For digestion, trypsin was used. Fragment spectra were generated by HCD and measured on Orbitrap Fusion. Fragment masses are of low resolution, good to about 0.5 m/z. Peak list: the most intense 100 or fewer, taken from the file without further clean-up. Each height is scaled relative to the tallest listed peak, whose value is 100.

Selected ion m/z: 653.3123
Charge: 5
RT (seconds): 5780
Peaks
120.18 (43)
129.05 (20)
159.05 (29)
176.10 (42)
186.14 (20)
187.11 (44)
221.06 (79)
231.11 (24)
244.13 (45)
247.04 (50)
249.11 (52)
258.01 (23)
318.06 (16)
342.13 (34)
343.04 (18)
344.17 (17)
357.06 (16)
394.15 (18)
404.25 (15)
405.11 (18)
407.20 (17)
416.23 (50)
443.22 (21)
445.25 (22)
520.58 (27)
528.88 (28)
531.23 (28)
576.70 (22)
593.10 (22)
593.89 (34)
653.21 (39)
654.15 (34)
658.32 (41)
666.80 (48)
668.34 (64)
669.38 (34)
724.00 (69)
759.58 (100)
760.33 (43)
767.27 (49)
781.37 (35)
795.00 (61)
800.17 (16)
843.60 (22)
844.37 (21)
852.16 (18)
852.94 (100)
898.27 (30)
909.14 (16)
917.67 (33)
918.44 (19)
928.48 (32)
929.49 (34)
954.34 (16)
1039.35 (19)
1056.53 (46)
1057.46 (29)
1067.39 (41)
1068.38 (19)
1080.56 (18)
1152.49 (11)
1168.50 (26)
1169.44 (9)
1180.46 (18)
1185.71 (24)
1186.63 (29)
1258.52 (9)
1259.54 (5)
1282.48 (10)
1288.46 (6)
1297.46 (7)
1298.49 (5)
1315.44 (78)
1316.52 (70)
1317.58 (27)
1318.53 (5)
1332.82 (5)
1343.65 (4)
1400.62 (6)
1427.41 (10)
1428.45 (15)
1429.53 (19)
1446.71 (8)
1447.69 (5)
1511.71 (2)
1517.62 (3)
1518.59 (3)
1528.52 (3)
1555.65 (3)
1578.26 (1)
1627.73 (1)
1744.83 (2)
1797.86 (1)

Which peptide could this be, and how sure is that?
* FTLDCTHPVEDGIMDAANFEQFLHDRIK (99%)

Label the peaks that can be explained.
759.58 y12++; 221.06 a2; 1315.44 b12; 1316.52 b12 isotope; 724.00 y11++; 668.34 y5; 795.00 y13++; 249.11 b2; 416.23 y3; 666.80 y10++; 1056.53 y8; 120.18 imm(F); 658.32 b12++; 781.37 y6; 929.49 y24+++; 669.38 y5 isotope; 917.67 y15++; 928.48 y7; 1057.46 y8 isotope; 531.23 y4; 528.88 y8++; 1168.50 b21++ or y9-NH3; 1185.71 y9; 231.11 b2-H2O; 843.60 y14-H2O++; 129.05 y1-H2O; 1039.35 b19++ or y27+++; 909.14 b17++ or y15-H2O++; 1428.45 b13; 1258.52 b11; 1446.71 y11; 1297.46 b12-H2O; 1400.62 a13; 1447.69 y11 isotope; 1332.82 y10; 1259.54 b11 isotope; 1298.49 b12-H2O isotope; 1517.62 y12; 1518.59 y12 isotope

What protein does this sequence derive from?
Large ribosomal subunit protein eL22 (rpl22, P50886), residues 21 to 48 (other genes whose proteins hold it: 1).

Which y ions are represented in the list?
y3, y4, y5, y6, y7, y8, y9, y10, y11, y12, y13, y15 and y24.

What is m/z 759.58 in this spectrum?
m/z 759.58: y12++, the last 12 residues (ANFEQFLHDRIK), charge 2+.

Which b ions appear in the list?
b2, b11, b12 and b13.